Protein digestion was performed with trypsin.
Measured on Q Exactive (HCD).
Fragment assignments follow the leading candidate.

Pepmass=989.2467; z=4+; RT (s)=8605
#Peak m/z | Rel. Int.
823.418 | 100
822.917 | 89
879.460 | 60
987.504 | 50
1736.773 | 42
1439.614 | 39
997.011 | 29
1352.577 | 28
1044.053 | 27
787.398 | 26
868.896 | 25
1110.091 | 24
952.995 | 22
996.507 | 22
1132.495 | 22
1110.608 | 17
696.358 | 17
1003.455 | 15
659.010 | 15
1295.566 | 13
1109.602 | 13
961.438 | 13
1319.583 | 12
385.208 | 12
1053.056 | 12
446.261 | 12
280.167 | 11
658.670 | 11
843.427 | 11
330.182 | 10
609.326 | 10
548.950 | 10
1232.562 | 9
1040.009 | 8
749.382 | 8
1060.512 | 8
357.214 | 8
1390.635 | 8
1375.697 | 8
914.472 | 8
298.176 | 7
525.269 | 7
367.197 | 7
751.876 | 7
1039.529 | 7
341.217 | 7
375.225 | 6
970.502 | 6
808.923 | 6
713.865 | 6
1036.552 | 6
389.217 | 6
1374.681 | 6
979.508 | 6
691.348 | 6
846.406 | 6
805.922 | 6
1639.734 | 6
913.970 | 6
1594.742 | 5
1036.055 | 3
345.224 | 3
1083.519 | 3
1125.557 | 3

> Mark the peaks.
{"y_3 +EVK": 375.23, "y_4 +A": 446.26, "y_5 +Y": 609.33, "y_6 +S": 696.36, "y_7 +F": 843.43, "y_8 +C(+57.02)": 1003.46, "y_9 +E": 1132.50, "y_10 +Y": 1295.57, "y_11 +G": 1352.58, "y_12 +S": 1439.61, "y_14 +SI": 1639.73, "y_15 +P": 1736.77, "y_15++": 868.90, "b_6": 691.35, "b_12": 1374.68, "b_13++ +Q": 751.88, "b_14++ +A": 787.40, "b_14+++": 525.27, "b_15++ +A": 822.92, "b_15+++": 548.95, "b_16++ +I": 879.46, "b_17++ +F": 953.00, "b_18++ +S": 996.51, "b_19++ +I": 1053.06, "b_20++ +L": 1109.60, "y_3-H2O": 357.21, "b_18-H2O++": 987.50, "b_19-H2O++": 1044.05, "LPS-H2O internal": 280.17, "LPS internal": 298.18, "PSIS internal": 385.21, "b_15++ M+1": 823.42, "b_18++ M+1": 997.01}

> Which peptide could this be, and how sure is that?
FPGFIEPHQHAIQAAIFSILPSISGYEC(+57.02)FSYAEVK
Est. probability: 99%

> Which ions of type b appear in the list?
b6, b12, b13, b14, b15, b16, b17, b18, b19 and b20.